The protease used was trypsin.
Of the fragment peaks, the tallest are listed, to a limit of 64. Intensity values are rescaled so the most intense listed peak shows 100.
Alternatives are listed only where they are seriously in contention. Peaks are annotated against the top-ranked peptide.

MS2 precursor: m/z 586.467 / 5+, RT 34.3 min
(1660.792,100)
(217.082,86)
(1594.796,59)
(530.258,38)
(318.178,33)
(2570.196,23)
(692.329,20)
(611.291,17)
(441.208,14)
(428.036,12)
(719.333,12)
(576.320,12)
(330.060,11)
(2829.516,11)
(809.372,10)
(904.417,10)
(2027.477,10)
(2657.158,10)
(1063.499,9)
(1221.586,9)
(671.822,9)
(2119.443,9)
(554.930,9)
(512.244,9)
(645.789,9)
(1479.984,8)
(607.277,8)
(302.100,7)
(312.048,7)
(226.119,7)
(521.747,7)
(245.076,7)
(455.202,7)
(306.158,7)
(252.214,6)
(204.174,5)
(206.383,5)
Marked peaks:
318.178	y3
530.258	y5
1221.586	y11
611.291	y11(2+)
2570.196	y23
245.076	b2
302.100	b3
512.244	y5-H2O
217.082	a2
Best hit: DEGGPGHRPQYGDGFHSAYVRDPDGNK
Match confidence: fairly confident
Other contenders: none in contention
PTMs: none | Matched intensity: 36% | Backbone bonds with an ion: 6 of 26 | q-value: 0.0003